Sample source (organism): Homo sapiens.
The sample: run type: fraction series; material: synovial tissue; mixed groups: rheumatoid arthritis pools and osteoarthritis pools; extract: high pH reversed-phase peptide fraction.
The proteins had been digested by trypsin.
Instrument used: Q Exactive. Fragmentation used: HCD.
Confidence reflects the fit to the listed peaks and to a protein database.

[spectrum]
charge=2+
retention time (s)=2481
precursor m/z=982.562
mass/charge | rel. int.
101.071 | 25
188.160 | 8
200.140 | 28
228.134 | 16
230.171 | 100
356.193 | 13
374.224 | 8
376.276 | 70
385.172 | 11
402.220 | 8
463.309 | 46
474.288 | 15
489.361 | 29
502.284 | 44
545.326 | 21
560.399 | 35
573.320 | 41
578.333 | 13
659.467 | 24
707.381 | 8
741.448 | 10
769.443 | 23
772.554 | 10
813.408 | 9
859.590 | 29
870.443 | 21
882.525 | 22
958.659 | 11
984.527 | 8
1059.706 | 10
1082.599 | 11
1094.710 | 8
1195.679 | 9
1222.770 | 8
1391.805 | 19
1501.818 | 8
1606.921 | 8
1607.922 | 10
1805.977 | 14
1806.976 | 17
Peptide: [+229.1629]-SGQAPVLVIYEDSK[+229.1629] [99%]
Chemical formula: C83[13C]8H148N18[15N]2O27; Theoretical neutral mass: 1963.1032 Da; Intensity explained: 62%; Residues whose order the peaks leave open: S1-G2, P5-V6, V8-I9
Fragment matches:
376.276: y1
463.309: y2
578.333: y3
707.381: y4
870.443: y5
1082.599: y7
1195.679: y8
1391.805: y10
374.224: b2
502.284: b3
573.320: b4
769.443: b6
882.525: b7
1501.818: b12
474.288: a3
545.326: a4
741.448: a6
101.071: immonium Q
230.171: intact tag